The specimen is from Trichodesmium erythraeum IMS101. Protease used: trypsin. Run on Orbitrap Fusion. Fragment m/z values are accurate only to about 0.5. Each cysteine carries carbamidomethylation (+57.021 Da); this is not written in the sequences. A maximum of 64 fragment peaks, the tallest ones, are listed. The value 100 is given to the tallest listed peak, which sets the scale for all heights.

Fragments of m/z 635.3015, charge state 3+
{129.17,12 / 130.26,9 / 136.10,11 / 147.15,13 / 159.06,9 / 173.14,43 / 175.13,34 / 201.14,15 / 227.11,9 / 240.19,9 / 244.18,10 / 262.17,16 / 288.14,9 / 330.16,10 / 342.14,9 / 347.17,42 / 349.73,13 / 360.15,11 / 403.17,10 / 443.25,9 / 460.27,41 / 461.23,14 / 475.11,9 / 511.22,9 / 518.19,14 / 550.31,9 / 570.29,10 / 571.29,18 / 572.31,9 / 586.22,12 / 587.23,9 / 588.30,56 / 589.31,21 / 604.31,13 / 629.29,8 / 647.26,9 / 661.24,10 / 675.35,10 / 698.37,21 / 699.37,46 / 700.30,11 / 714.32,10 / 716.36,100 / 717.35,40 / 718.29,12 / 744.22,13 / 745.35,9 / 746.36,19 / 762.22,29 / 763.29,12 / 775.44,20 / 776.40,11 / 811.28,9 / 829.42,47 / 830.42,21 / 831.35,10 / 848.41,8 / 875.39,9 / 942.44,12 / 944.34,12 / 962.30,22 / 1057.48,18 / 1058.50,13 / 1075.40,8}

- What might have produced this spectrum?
  TVTGEDDEDLIQQIGDR - 0.99

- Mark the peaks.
  175.13 is y1, 347.17 is y3, 460.27 is y4, 588.30 is y5, 716.36 is y6, 829.42 is y7, 942.44 is y8, 1057.48 is y9, 201.14 is b2, 962.30 is b9, 1075.40 is b10, 330.16 is y3-NH3, 443.25 is y4-NH3, 570.29 is y5-H2O, 571.29 is y5-NH3, 698.37 is y6-H2O, 699.37 is y6-NH3, 944.34 is b9-H2O, 173.14 is a2, 461.23 is y4 M+1, 572.31 is y5-NH3 M+1, 589.31 is y5 M+1, 717.35 is y6 M+1, 830.42 is y7 M+1, 1058.50 is y9 M+1